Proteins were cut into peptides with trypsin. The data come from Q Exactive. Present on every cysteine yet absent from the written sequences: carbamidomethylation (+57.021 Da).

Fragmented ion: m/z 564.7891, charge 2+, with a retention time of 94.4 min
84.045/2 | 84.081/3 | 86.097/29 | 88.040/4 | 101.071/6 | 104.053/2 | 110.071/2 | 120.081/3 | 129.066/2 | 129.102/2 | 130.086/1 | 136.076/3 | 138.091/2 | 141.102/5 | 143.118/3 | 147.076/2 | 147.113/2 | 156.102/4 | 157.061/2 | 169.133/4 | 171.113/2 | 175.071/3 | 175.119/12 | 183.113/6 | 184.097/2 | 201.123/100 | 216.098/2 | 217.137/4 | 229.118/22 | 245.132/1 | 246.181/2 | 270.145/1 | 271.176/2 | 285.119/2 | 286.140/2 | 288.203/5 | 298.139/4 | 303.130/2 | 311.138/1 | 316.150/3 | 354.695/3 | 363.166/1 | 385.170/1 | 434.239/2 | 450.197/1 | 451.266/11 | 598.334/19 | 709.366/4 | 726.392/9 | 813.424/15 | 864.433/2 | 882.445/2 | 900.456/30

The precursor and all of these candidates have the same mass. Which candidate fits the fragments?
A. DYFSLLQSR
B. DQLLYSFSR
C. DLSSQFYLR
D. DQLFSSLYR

The answer is DLSSQFYLR, option C.

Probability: 99%
Annotated peaks: 84.045 [imm Q-NH3], 86.097 [imm L/I], 88.040 [a1], 101.071 [imm Q], 120.081 [imm F], 136.076 [imm Y], 147.076 [SS-CO internal], 157.061 [SS-H2O internal], 175.071 [SS internal], 175.119 [y1], 201.123 [a2], 216.098 [SQ internal], 229.118 [b2], 271.176 [y2-NH3], 285.119 [SSQ-H2O internal], 288.203 [y2], 298.139 [b3-H2O], 303.130 [SSQ internal], 311.138 [FY internal], 316.150 [b3], 363.166 [SQF internal], 385.170 [b4-H2O], 434.239 [y3-NH3], 450.197 [SSQF internal], 451.266 [y3], 598.334 [y4], 709.366 [y5-NH3], 726.392 [y5], 813.424 [y6], 882.445 [y7-H2O], 900.456 [y7]